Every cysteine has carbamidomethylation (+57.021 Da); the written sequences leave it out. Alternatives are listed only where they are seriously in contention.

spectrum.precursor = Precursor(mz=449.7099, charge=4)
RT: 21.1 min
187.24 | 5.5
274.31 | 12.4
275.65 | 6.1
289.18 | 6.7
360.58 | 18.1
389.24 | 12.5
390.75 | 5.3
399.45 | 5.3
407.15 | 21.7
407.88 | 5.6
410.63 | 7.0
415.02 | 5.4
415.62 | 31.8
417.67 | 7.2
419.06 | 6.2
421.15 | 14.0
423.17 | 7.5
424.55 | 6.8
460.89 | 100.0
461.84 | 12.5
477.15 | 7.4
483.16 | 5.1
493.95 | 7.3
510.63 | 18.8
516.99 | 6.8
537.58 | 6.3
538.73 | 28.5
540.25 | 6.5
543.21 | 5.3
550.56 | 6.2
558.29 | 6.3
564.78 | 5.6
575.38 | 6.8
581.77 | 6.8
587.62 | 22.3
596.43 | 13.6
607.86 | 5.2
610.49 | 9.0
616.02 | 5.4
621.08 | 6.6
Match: RCCQDGVTRLPM(ox)MR
ID confidence: 70%
Other contenders: RCCQDGVTRLPMM(ox)R (25%)
Neutral mass: 1794.810 Da
Peak identities (first sequence): y7(2+) = 460.89, y9(2+) = 538.73, y8(2+) = 510.63, b5(2+) = 360.58, y10(2+) = 596.43, b6(2+) = 389.24, b3 = 477.15

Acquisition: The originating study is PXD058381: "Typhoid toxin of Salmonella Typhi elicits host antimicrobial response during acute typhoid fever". This sample is of Homo sapiens origin. Recorded for this sample: material: blood plasma, immunodepleted of 14 abundant proteins. Cleaved with trypsin. The measurements used LTQ Orbitrap Elite as the mass spectrometer and CID for fragmentation. Fragments were measured at unit resolution, so match them within 0.5 m/z.